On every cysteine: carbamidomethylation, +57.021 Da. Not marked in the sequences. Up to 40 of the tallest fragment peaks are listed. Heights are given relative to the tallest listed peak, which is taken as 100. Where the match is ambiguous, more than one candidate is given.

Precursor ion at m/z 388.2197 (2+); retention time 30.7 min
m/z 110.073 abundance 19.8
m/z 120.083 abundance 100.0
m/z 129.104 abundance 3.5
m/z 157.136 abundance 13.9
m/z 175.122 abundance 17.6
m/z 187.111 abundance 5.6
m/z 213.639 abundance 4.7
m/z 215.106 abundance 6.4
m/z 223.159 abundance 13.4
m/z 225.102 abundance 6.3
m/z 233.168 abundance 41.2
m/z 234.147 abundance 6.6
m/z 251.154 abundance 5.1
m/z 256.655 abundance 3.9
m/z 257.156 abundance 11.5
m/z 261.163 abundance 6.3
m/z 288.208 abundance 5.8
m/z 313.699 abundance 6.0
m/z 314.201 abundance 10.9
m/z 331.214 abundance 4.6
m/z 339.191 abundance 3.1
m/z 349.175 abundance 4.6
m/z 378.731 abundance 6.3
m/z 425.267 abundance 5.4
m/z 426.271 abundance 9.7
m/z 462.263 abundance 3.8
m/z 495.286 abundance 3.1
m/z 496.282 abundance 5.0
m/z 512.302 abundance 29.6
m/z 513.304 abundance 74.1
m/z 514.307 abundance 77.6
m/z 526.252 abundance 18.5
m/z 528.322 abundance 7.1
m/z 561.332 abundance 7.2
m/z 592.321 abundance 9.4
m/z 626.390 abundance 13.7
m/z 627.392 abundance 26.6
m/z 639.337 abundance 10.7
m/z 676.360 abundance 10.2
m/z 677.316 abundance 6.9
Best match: VDVIDSK
ID confidence: strong, 90%
Mods: none
Molecular formula: C33H58N8O13
Share of listed intensity explained: 8%
Backbone bonds with an ion: 5 of 6
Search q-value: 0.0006
Interpreted peaks: 234.147: y2, 349.175: y3, 462.263: y4, 561.332: y5, 676.360: y6, 215.106: b2, 129.104: y1-H2O, 187.111: a2

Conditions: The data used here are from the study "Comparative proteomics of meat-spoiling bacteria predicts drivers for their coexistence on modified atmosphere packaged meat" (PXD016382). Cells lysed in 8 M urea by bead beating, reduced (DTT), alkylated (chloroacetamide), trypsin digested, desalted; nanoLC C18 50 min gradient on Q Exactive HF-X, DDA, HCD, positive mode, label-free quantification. Experimental condition: material: bacterial cells; medium: meat simulation medium; time: exponential growth phase. The proteins had been digested by trypsin. MS instrument: Q Exactive HF-X | fragmentation: HCD.